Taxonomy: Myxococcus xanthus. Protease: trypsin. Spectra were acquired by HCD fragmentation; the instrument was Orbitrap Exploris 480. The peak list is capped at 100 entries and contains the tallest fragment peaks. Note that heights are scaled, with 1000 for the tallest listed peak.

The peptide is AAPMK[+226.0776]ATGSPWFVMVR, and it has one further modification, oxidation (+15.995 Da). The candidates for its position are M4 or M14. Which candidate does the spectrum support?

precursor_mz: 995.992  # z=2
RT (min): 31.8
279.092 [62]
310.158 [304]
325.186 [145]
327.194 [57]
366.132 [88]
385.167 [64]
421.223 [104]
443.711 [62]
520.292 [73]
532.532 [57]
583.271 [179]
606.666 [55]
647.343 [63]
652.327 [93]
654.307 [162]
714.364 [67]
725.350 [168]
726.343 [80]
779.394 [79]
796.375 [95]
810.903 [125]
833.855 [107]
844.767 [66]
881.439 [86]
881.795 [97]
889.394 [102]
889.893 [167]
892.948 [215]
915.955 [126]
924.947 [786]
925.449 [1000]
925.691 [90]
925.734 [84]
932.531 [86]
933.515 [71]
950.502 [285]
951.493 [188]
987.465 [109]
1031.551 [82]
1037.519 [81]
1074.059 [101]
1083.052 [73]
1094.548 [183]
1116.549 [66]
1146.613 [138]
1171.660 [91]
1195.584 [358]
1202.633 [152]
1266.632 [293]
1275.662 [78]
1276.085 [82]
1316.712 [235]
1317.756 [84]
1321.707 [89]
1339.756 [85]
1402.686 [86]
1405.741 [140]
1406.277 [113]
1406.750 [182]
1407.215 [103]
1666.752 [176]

Modified at M14: AAPMK[+226.0776]ATGSPWFVM[+15.9949]VR. M14 fits y7 at 950.502, y10 at 1195.584 and y11 at 1266.632; the alternative, M4, fails to.

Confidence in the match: 90%
Ions assigned: y3 = 421.223, y4 = 520.292, y7 = 950.502, y8 = 1037.519, y9 = 1094.548, y10 = 1195.584, y11 = 1266.632, y12^2 = 810.903, y14^2 = 924.947, b5 = 725.350, b6 = 796.375, y11-CH4SO = 1202.633, y14-CH4SO^2 = 892.948, y14-H2O^2 = 915.955, b11-NH3^2 = 654.307, p-NH3^2 = 987.465, PMK[+226.0776] internal = 583.271, y14^2 M+1 = 925.449